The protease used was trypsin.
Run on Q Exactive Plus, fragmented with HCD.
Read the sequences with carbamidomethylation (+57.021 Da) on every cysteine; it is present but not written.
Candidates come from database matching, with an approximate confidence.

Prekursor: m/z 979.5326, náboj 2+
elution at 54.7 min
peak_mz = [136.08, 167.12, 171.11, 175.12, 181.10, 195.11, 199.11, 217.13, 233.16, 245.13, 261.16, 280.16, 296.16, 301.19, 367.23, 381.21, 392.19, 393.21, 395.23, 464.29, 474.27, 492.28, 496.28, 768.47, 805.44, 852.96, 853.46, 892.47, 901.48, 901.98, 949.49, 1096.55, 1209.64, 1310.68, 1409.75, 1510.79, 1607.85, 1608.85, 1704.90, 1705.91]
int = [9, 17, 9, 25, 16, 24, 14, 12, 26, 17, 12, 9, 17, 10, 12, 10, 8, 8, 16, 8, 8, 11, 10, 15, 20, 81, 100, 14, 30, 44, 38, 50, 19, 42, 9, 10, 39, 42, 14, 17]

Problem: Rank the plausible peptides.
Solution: GVPPPTVTLFGSPFVTWR
Posterior probability: 0.99
Other candidates: none found

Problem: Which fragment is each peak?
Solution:
  853.46 y15++ isotope
  852.96 y15++
  1096.55 y9+
  901.98 y16++ isotope
  1608.85 y14+ isotope
  1310.68 y11+
  1607.85 y14+
  949.49 y8+
  901.48 y16++
  233.16 LF-CO internal
  175.12 y1+
  195.11 PP internal
  805.44 y6+
  1209.64 y10+
  1705.91 y15+ isotope
  296.16 PPT internal
  167.12 PP-CO internal
  245.13 PF internal
  395.23 PPTV internal
  181.10 PT-H2O internal
  1704.90 y15+
  892.47 y7+
  199.11 PT internal
  217.13 PF-CO internal
  261.16 LF internal
  492.28 PPPTV internal
  496.28 PPTVT internal
  1409.75 y12+
  171.11 PT-CO internal
  393.21 PPPT internal

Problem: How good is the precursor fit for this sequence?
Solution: The calculated m/z comes out at 979.5304, for an error of +2.3 ppm.

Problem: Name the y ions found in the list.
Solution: y1, y6, y7, y8, y9, y10, y11, y12, y14, y15 and y16.

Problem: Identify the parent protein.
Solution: Type 2A encapsulin shell protein SrpI-like domain-containing protein (F7D13_05300, A0ABX6EFT4, Methylocystis rosea), residues 200 to 217; it is shared, with other genes numbering 1.